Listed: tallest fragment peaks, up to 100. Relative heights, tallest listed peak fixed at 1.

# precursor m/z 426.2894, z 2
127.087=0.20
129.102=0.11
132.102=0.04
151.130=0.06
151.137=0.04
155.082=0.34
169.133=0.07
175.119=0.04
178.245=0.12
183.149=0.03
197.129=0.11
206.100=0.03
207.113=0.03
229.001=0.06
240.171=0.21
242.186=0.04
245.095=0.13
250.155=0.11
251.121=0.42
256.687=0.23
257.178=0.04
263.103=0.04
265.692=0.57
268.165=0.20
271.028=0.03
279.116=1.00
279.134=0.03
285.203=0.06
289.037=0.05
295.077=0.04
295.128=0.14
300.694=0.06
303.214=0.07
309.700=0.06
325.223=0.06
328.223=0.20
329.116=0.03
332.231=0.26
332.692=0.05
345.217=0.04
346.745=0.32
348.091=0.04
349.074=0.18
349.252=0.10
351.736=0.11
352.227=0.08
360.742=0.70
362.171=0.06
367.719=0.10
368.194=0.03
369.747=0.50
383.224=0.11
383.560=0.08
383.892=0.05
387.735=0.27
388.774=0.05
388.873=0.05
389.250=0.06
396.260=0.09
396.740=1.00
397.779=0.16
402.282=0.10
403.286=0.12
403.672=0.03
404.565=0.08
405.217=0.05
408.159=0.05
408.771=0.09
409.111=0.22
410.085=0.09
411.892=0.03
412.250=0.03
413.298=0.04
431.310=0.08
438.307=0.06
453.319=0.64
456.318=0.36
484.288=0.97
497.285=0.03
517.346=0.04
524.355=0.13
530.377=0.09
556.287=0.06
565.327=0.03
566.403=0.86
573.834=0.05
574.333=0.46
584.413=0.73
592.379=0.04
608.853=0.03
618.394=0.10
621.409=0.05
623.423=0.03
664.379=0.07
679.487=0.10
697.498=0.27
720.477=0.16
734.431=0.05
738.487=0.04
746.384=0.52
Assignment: GPIKKPVL (confident, 99%)
Calculated mass: 850.5640 Da; Mass error: +0.3 ppm; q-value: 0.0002; Observed mass: 850.564 Da; Residues the ladder does not order: none
Ions assigned:
132.102  y1
328.223  y3
456.318  y4
584.413  y5
697.498  y6
349.252  y6++
397.779  y7++
155.082  b2
268.165  b3
396.260  b4
524.355  b5
621.409  b6
720.477  b7
360.742  b7++
438.307  y4-H2O
250.155  b3-H2O
351.736  b7-H2O++
352.227  b7-NH3++
127.087  a2
240.171  a3
325.223  KPV internal
453.319  KKPV internal
Likely also present: RVLDFDVKRK (3+, m/z 425.92): y2 303.214, y3 431.310, b4 484.288, y4 530.377, b6 746.384

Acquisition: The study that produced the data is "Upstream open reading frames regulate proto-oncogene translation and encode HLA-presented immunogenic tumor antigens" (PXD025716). Organism(s): Homo sapiens. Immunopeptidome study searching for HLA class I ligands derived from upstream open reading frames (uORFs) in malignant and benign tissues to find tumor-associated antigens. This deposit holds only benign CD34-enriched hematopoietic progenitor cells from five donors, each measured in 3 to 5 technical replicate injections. No protease was used to prepare these peptides. Ions fragmented via CID.